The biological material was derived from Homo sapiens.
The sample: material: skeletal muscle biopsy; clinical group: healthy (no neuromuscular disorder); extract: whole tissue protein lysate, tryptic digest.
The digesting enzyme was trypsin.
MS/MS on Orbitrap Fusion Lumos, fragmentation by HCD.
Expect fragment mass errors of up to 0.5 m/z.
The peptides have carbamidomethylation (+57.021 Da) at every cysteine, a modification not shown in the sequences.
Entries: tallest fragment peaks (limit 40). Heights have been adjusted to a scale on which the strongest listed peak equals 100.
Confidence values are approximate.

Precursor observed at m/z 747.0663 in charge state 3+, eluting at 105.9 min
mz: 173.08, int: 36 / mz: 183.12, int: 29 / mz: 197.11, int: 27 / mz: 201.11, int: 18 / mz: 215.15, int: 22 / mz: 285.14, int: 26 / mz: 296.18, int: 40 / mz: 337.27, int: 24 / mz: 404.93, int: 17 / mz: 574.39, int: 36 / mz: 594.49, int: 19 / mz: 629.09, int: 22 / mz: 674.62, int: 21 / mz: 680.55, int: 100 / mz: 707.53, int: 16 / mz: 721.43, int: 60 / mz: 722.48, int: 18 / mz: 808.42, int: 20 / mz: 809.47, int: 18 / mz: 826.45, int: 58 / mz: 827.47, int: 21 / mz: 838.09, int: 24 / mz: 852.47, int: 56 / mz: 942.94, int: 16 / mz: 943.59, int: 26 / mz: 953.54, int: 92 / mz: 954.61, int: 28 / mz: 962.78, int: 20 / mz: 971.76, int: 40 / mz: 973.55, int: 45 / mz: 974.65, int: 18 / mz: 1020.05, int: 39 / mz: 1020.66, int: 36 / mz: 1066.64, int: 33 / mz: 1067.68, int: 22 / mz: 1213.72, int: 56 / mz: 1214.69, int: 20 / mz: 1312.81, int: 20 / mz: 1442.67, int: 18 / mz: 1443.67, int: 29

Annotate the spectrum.
y5 574.39, y6 721.43, y7 852.47, y8 953.54, y9 1066.64, y10 1213.72, y11 1312.81, y12 2+ 707.53, y14 2+ 838.09, y16 2+ 942.94, y16 3+ 629.09, y17 2+ 971.76, y18 2+ 1020.05, y18 3+ 680.55, b2 201.11, b8 826.45, y17-H2O 2+ 962.78, b2-H2O 183.12, b4-H2O 337.27, b8-H2O 808.42, a2 173.08, y6 iso1 722.48, b8 iso1 827.47, y8 iso1 954.61, y9 iso1 1067.68, y10 iso1 1214.69

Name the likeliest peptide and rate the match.
EAPGPINFTVFLTMFGEKLK (prob. 99%)